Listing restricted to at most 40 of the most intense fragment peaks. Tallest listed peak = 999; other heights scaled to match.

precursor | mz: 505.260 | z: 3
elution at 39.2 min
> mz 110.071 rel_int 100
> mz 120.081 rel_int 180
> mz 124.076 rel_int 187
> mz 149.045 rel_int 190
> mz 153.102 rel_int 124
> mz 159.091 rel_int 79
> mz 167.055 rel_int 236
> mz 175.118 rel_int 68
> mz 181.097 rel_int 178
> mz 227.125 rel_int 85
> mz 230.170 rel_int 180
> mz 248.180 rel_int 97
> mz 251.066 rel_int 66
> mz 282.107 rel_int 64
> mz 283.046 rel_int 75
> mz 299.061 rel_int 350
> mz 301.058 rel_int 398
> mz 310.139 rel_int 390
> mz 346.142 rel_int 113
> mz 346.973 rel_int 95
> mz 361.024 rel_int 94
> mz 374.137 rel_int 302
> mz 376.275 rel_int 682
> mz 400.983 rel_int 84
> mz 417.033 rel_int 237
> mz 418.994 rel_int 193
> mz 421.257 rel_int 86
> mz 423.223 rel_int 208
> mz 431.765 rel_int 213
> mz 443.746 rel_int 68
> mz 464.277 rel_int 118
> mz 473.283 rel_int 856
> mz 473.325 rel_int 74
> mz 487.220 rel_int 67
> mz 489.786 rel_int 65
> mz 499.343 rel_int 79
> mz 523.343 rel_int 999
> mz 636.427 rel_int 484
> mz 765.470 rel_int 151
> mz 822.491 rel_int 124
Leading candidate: (tmt)-YGEEQVFAWR (possible, 60%)
Measured neutral mass: 1512.758 Da
Assigned peaks: 175.12 y1 +R | 120.08 imm(F) | 159.09 imm(W) | 230.17 intact tag

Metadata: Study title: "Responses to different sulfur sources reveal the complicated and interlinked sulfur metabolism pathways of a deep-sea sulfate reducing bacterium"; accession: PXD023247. Source species: Oceanidesulfovibrio marinus. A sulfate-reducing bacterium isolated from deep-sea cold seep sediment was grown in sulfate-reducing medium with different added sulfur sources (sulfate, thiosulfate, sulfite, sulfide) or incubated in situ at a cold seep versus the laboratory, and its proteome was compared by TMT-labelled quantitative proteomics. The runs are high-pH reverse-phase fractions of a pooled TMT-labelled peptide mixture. The protease used was trypsin. Acquired on Q Exactive Plus with HCD.